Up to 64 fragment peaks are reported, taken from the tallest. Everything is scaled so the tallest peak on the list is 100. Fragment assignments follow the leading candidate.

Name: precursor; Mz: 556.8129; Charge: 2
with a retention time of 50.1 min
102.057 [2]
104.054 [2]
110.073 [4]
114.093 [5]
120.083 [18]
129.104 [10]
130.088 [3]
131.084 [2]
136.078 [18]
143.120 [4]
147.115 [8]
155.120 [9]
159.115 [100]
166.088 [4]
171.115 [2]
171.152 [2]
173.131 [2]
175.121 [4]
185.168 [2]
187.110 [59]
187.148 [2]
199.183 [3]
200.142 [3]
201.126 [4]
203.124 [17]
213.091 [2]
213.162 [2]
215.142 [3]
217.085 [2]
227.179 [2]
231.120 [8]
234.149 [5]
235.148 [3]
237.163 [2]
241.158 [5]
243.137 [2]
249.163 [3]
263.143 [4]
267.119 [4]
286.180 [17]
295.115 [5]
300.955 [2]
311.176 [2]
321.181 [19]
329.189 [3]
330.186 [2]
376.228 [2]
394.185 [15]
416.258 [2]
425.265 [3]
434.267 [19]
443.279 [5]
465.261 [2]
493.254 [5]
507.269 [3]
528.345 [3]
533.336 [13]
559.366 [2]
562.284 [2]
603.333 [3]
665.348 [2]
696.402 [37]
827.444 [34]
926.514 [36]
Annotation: 147.12 y1 +K, 234.15 y2 +S, 321.18 y3 +S, 434.27 y4 +L, 533.34 y5 +V, 696.40 y6 +Y, 827.44 y7 +M, 926.51 y8 +V, 187.11 b2 +SV, 286.18 b3 +V, 129.10 y1-H2O, 130.09 y1-NH3, 416.26 y4-H2O, 159.12 a2, 173.13 internal-LS-CO, 185.17 internal-VL-CO, 201.13 internal-LS, 203.12 internal-VM-CO, 213.16 internal-VL, 231.12 internal-VM, 235.15 internal-YV-CO, 263.14 internal-YV, 267.12 internal-MY-CO, 295.12 internal-MY, 376.23 internal-YVL, 394.19 internal-VMY, 493.25 internal-VVMY, 507.27 internal-MYVL, 104.05 immonium M, 136.08 immonium Y
Rank 1: SVVMYVLSSK (almost certain, 99%)
Chemical formula: C50H85N11O15S; Monoisotopic mass: 1111.5947 Da; Precursor mass error: +14.8 ppm; Share of listed intensity explained: 80%; Neutral mass: 1111.611 Da; Order taken from the database: S1-V2

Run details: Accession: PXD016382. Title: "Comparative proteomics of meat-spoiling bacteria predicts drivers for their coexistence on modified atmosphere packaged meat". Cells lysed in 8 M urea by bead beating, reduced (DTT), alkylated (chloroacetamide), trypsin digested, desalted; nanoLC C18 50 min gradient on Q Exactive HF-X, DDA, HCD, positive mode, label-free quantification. The digestion used trypsin. Acquisition: HCD on Q Exactive HF-X.